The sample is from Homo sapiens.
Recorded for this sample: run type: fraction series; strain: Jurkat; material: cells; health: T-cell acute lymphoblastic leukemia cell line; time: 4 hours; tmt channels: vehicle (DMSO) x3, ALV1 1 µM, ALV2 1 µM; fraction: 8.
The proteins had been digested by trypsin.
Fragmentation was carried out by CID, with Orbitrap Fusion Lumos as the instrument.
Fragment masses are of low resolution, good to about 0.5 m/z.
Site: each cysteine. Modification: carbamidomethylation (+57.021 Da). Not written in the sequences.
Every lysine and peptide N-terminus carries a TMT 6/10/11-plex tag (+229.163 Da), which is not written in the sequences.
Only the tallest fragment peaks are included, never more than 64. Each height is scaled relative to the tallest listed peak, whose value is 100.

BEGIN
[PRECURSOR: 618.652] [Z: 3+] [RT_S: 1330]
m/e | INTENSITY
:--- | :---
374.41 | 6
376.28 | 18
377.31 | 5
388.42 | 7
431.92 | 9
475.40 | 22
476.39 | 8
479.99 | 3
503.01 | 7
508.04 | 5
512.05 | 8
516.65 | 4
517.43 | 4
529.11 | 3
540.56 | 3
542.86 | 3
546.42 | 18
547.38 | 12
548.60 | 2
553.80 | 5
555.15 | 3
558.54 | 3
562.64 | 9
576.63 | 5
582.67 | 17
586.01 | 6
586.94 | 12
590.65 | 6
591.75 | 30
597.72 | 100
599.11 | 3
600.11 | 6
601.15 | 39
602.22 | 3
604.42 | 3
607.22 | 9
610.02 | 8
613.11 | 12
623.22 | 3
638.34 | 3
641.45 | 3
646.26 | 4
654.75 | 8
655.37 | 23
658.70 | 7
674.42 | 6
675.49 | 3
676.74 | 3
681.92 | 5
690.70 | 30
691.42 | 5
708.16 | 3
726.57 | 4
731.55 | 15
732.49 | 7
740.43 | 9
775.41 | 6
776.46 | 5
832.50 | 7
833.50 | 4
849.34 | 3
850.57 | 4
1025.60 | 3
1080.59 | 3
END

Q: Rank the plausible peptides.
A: NM(ox)FHSCTGQAVK (confident, 99%)

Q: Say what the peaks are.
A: y_1 (376.28); y_1 isotope (377.31); b_5++ (431.92); y_2 (475.40); y_2 isotope (476.39); b_6++ (512.05); y_3 (546.42); b_7++ (562.64); b_3 (638.34); y_4 (674.42); b_10++ (690.70); y_5 (731.55); y_5 isotope (732.49); b_4 (775.41); y_6 (832.50); y_6 isotope (833.50)

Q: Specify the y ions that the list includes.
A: y1, y2, y3, y4, y5 and y6.